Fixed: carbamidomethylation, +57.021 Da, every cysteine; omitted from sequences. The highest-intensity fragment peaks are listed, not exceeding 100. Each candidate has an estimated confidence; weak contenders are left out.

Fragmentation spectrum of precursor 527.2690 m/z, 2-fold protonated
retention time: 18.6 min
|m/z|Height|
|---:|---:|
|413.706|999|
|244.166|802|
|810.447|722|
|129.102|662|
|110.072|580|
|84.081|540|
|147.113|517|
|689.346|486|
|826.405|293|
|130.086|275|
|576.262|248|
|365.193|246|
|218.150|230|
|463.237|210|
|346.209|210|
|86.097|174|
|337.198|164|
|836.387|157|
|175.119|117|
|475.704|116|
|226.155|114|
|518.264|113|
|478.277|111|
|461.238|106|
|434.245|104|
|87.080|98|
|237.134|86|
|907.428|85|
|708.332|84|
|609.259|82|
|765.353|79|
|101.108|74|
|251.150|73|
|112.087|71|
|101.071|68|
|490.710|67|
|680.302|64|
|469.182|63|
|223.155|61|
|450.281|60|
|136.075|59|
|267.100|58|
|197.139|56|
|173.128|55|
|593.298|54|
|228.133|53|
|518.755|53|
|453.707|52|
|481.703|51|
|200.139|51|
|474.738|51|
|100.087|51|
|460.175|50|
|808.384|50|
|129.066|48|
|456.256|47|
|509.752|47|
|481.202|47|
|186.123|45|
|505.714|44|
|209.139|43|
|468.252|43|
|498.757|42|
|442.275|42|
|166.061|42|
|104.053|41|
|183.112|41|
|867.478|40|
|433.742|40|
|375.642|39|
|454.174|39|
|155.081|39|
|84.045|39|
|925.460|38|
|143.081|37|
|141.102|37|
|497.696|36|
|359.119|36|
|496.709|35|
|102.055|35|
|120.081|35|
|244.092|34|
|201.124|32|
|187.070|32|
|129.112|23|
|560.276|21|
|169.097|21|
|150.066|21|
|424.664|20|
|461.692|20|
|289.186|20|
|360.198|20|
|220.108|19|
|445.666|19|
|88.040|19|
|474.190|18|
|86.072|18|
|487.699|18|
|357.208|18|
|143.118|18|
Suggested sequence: GAVHIDDGAAK
Certainty: firm, 99%
Monoisotopic mass: 1052.5251 Da
Share of listed intensity explained: 65%
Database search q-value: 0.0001
Protein match: Glutamate 5-kinase (proB, A0ABX6EM33)
Position in protein: 284-294
Residues the ladder does not order: none
Assignments: 84.081 = imm. K-NH3, 86.097 = imm. L/I, 88.040 = imm. D, 101.071 = a2, 101.108 = imm. K, 110.072 = imm. H, 129.066 = b2, 129.102 = y1-H2O, 130.086 = y1-NH3, 143.081 = internal-AA, 147.113 = y1, 200.139 = a3, 201.124 = y2-NH3, 209.139 = internal-VH-CO, 218.150 = y2, 223.155 = internal-HI-CO, 228.133 = b3, 237.134 = internal-VH, 244.092 = internal-DGA, 251.150 = internal-HI, 289.186 = y3, 337.198 = a4, 346.209 = y4, 359.119 = internal-DDGA, 365.193 = b4, 413.706 = y8++, 450.281 = a5, 461.238 = y5, 463.237 = y9++, 478.277 = b5, 481.202 = internal-HIDD, 498.757 = y10++, 518.264 = precursor-H2O++, 518.755 = precursor-NH3++, 576.262 = y6, 593.298 = b6, 689.346 = y7, 708.332 = b7, 765.353 = b8, 826.405 = y8, 836.387 = b9, 907.428 = b10

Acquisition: The biological source of the sample is Methylocystis hydrogenophila. Conditions of this sample: strain: SC2; material: cells. The sample was digested using trypsin. Spectrometer: Q Exactive.